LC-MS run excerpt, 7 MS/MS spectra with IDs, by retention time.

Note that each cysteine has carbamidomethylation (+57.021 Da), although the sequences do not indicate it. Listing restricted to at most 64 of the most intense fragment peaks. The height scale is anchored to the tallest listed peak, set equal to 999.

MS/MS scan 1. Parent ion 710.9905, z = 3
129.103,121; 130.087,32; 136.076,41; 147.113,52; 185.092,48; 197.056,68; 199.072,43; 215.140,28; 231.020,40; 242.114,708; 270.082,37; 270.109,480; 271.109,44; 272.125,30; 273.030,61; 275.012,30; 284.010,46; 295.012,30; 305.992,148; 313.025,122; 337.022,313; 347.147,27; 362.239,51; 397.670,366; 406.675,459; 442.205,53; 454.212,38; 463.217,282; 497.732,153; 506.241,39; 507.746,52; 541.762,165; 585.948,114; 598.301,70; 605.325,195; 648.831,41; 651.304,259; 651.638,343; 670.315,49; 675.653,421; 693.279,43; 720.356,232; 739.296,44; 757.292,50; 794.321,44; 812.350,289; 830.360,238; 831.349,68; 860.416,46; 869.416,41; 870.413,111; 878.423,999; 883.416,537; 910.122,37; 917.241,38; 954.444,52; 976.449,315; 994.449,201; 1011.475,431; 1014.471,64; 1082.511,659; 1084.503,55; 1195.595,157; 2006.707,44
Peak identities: {"147.11": "y1+ +K", "362.24": "y3+ +SK", "605.33": "y5+ +NE", "720.36": "y6+ +D", "883.42": "y7+ +Y", "1011.48": "y8+ +Q", "506.24": "y8++", "1082.51": "y9+ +A", "541.76": "y9++", "1195.60": "y10+ +L", "598.30": "y10++", "648.83": "y11++ +T", "878.42": "y16++", "585.95": "y16+++", "129.10": "y1-H2O+", "130.09": "y1-NH3+", "994.45": "y8-NH3+", "497.73": "y8-NH3++", "869.42": "y16-H2O++", "272.13": "int(PSS)", "136.08": "imm. Y"}
Peptide call: (ac)-M(ox)DAPSSSTTLAQYDNESKK, 99%
Elemental formula: C87H139N23O37S
Species: Homo sapiens
Residues whose order the peaks leave open: M1-A3, P4-T8, N15-E16, S17-K18

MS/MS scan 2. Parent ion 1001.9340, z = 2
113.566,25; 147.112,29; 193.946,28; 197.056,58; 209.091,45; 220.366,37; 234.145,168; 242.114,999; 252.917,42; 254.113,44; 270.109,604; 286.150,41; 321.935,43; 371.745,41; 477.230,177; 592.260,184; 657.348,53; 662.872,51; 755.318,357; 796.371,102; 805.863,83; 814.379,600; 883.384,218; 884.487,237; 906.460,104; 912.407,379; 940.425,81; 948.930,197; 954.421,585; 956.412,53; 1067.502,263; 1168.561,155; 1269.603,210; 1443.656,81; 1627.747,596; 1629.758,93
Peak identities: {"147.11": "y1+ +K", "234.15": "y2+ +S", "477.23": "y4+ +NE", "592.26": "y5+ +D", "755.32": "y6+ +Y", "883.38": "y7+ +Q", "954.42": "y8+ +A", "1067.50": "y9+ +L", "1168.56": "y10+ +T", "1269.60": "y11+ +T", "1443.66": "y13+ +SS", "1627.75": "y15+ +PS", "814.38": "y15++", "805.86": "y15-NH3++"}
Peptide call: (ac)-M(ox)DAPSSSTTLAQYDNESK, 99%
Elemental formula: C81H127N21O36S
Species: Homo sapiens
Residues whose order the peaks leave open: M1-A3, P4-S5, N15-E16

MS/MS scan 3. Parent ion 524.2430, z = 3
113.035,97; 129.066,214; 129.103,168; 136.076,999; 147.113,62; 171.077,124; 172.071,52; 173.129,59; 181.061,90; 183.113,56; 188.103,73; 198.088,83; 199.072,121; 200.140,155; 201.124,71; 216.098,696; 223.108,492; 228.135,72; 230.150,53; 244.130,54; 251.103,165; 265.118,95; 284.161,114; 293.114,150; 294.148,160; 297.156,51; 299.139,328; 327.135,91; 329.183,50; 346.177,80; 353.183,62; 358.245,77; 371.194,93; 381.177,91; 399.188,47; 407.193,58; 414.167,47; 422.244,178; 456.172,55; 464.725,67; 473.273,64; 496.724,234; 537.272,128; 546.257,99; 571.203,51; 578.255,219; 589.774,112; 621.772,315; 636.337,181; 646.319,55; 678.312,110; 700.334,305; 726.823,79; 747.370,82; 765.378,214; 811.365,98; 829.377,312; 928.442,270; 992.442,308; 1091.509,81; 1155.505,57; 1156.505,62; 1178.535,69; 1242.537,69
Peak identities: {"147.11": "y1+ +K", "294.15": "y2+ +M(ox)", "422.24": "y3+ +K", "537.27": "y4+ +D", "700.33": "y5+ +Y", "829.38": "y6+ +E", "992.44": "y7+ +Y", "496.72": "y7++", "1155.51": "y8+ +Y", "578.26": "y8++", "1242.54": "y9+ +S", "621.77": "y9++", "678.31": "y10++ +L", "216.10": "b2+ +TN", "329.18": "b3+ +L", "129.10": "y1-H2O+", "230.15": "y2-CH4SO+", "358.25": "y3-CH4SO+", "473.27": "y4-CH4SO+", "636.34": "y5-CH4SO+", "765.38": "y6-CH4SO+", "811.37": "y6-H2O+", "928.44": "y7-CH4SO+", "464.73": "y7-CH4SO++", "1091.51": "y8-CH4SO+", "546.26": "y8-CH4SO++", "1178.54": "y9-CH4SO+", "589.77": "y9-CH4SO++", "646.32": "y10-CH4SO++", "726.82": "y11-NH3++", "198.09": "b2-H2O+", "199.07": "b2-NH3+", "399.19": "b4-NH3+", "188.10": "a2+", "173.13": "int(LS-CO)", "183.11": "int(LS-H2O)", "200.14": "int(NL-CO)", "201.12": "int(LS)", "223.11": "int(SY-CO)", "228.14": "int(NL)", "244.13": "int(DK)", "251.10": "int(SY)", "265.12": "int(YE-CO)", "293.11": "int(YE)", "299.14": "int(YY-CO)", "327.14": "int(YY)", "407.19": "int(YDK)", "414.17": "int(SYY)", "571.20": "int(YEYD)", "136.08": "imm. Y", "1156.51": "y8+ 13C"}
Peptide call: TNLSYYEYDKM(ox)K, 99%
Elemental formula: C70H103N15O24S
Species: Homo sapiens
Residues whose order the peaks leave open: T1-N2

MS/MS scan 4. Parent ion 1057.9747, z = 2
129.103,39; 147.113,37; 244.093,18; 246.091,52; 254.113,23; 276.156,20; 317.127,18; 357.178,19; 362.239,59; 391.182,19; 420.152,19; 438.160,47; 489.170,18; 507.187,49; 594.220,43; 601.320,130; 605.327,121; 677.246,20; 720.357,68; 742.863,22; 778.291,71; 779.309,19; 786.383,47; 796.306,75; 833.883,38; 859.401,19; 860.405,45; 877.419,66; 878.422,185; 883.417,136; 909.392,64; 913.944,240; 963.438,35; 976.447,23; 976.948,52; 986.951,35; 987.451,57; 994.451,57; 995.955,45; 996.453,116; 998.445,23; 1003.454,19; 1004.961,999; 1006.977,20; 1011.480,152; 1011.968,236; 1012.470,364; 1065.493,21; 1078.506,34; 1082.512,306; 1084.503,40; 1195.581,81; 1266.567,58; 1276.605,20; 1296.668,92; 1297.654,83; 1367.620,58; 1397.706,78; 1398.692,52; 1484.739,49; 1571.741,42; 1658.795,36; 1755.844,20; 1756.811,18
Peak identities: {"147.11": "y1+ +K", "362.24": "y3+ +SK", "605.33": "y5+ +NE", "720.36": "y6+ +D", "883.42": "y7+ +Y", "1011.48": "y8+ +Q", "1082.51": "y9+ +A", "1195.58": "y10+ +L", "1296.67": "y11+ +T", "1397.71": "y12+ +T", "1484.74": "y13+ +S", "742.86": "y13++", "1571.74": "y14+ +S", "786.38": "y14++", "1658.80": "y15+ +S", "1755.84": "y16+ +P", "878.42": "y16++", "913.94": "y17++ +A", "129.10": "y1-H2O+", "994.45": "y8-NH3+", "1065.49": "y9-NH3+"}
Peptide call: (ac)-MDAPSSSTTLAQYDNESKK, 90%
Elemental formula: C87H139N23O36S
Species: Homo sapiens
Residues whose order the peaks leave open: M1-D2, N15-E16, S17-K18

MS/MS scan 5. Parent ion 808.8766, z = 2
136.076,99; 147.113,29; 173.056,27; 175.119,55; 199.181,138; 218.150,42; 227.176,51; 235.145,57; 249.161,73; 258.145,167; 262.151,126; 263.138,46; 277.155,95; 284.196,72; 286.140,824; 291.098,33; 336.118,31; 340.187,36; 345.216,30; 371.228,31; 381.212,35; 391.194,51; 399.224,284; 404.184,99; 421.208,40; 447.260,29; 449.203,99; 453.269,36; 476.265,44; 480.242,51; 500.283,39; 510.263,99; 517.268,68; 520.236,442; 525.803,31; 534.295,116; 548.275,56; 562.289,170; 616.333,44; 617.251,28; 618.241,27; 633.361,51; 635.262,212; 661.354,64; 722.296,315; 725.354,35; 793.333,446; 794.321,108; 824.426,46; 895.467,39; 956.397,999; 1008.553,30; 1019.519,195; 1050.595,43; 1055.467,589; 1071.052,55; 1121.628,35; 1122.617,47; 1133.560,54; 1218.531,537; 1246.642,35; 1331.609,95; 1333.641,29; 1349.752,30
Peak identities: {"175.12": "y1+ +R", "262.15": "y2+ +S", "391.19": "y3+ +E", "520.24": "y4+ +E", "635.26": "y5+ +N(deam)", "722.30": "y6+ +S", "793.33": "y7+ +A", "956.40": "y8+ +Y", "1055.47": "y9+ +V", "1218.53": "y10+ +Y", "1331.61": "y11+ +L", "173.06": "b2+ +DG", "286.14": "b3+ +L", "399.22": "b4+ +L", "562.29": "b5+ +Y", "661.35": "b6+ +V", "824.43": "b7+ +Y", "895.47": "b8+ +A", "617.25": "y5-H2O+", "618.24": "y5-NH3+", "381.21": "b4-H2O+", "258.15": "a3+", "371.23": "a4+", "534.30": "a5+", "633.36": "a6+", "199.18": "int(LL-CO)", "227.18": "int(LL)", "235.15": "int(YV-CO)", "249.16": "int(LY-CO)", "263.14": "int(YV)", "277.16": "int(LY)", "284.20": "int(GLL)", "421.21": "int(VYAS)", "447.26": "int(GLLY)", "136.08": "imm. Y"}
Peptide call: DGLLYVYASN(deam)EESR, 99%
Elemental formula: C70H105N17O27
Species: Homo sapiens
Residues whose order the peaks leave open: D1-G2

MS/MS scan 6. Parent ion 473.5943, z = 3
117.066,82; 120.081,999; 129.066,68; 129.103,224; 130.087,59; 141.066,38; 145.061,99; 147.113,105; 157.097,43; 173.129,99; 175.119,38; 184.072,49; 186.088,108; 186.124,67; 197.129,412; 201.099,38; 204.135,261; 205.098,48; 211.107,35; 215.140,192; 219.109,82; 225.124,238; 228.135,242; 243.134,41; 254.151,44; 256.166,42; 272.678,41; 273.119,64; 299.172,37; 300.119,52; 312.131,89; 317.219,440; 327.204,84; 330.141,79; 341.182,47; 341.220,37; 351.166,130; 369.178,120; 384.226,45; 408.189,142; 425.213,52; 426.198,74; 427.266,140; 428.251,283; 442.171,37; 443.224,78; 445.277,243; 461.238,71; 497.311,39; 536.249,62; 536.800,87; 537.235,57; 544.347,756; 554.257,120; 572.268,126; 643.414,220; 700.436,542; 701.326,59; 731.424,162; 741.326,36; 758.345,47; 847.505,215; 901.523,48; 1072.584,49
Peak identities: {"147.11": "y1+ +K", "204.14": "y2+ +G", "317.22": "y3+ +L", "445.28": "y4+ +Q", "544.35": "y5+ +V", "272.68": "y5++", "643.41": "y6+ +V", "700.44": "y7+ +G", "847.51": "y8+ +F", "243.13": "b2+ +EL", "572.27": "b6+", "129.10": "y1-H2O+", "130.09": "y1-NH3+", "186.12": "y2-H2O+", "427.27": "y4-H2O+", "428.25": "y4-NH3+", "225.12": "b2-H2O+", "369.18": "b4-H2O+", "426.20": "b5-H2O+", "554.26": "b6-H2O+", "701.33": "b7-H2O+", "758.35": "b8-H2O+", "215.14": "a2+", "117.07": "int(GS-CO)", "145.06": "int(GS)", "157.10": "int(GV)", "186.09": "int(GQ)", "205.10": "int(FG)", "228.14": "int(VQ)", "256.17": "int(GVV)", "273.12": "int(SGQ)", "299.17": "int(QLG)", "327.20": "int(VVQ)", "330.14": "int(GSGQ)", "341.22": "int(VQL)", "384.23": "int(GVVQ)", "120.08": "imm. F"}
Peptide call: ELGSGQFGVVQLGK, 99%
Elemental formula: C63H103N17O20
Species: Homo sapiens
Residues whose order the peaks leave open: E1-L2, G3-Q6

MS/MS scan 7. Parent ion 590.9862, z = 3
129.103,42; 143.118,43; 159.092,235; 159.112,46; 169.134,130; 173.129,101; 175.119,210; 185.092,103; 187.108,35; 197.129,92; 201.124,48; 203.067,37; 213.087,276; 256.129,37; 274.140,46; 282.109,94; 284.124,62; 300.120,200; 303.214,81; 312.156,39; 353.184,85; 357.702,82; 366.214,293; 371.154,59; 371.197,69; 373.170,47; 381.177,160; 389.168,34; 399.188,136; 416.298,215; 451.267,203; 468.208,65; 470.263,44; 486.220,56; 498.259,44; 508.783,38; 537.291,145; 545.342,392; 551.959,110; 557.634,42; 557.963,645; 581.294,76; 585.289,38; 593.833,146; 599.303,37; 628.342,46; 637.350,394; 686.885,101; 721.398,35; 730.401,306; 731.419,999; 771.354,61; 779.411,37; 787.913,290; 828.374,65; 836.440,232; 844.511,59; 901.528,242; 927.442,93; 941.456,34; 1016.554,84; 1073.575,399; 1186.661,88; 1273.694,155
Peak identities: {"175.12": "y1+ +R", "303.21": "y2+ +K", "416.30": "y3+ +L", "545.34": "y4+ +E", "731.42": "y5+ +W", "366.21": "y5++", "844.51": "y6+ +I", "901.53": "y7+ +G", "451.27": "y7++", "1016.55": "y8+ +N(deam)", "508.78": "y8++", "1073.58": "y9+ +G", "537.29": "y9++", "1186.66": "y10+ +L", "593.83": "y10++", "1273.69": "y11+ +S", "637.35": "y11++", "686.89": "y12++ +V", "730.40": "y13++ +S", "787.91": "y14++ +D", "836.44": "y15++ +P", "557.96": "y15+++", "197.13": "b2+ +VP", "312.16": "b3+ +D", "399.19": "b4+ +S", "498.26": "b5+ +V", "585.29": "b6+ +S", "927.44": "b10+", "357.70": "y5-NH3++", "628.34": "y11-H2O++", "721.40": "y13-H2O++", "381.18": "b4-H2O+", "169.13": "a2+", "470.26": "a5+", "159.11": "int(SV-CO)", "173.13": "int(SL-CO)", "185.09": "int(PD-CO)", "187.11": "int(SV)", "201.12": "int(SL)", "203.07": "int(DS)", "213.09": "int(PD)", "256.13": "int(SVS-H2O)", "274.14": "int(SVS)", "282.11": "int(PDS-H2O)", "300.12": "int(PDS)", "373.17": "int(SLGN(deam))", "389.17": "int(DSVS)", "486.22": "int(PDSVS)", "599.30": "int(PDSVSL)", "159.09": "imm. W"}
Peptide call: VPDSVSLGN(deam)GIWELKR, 99%
Elemental formula: C79H127N21O25
Species: Homo sapiens
Residues whose order the peaks leave open: none

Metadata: The biological source of the sample is Homo sapiens. Enzyme used for proteolysis: trypsin. Frag. method: HCD.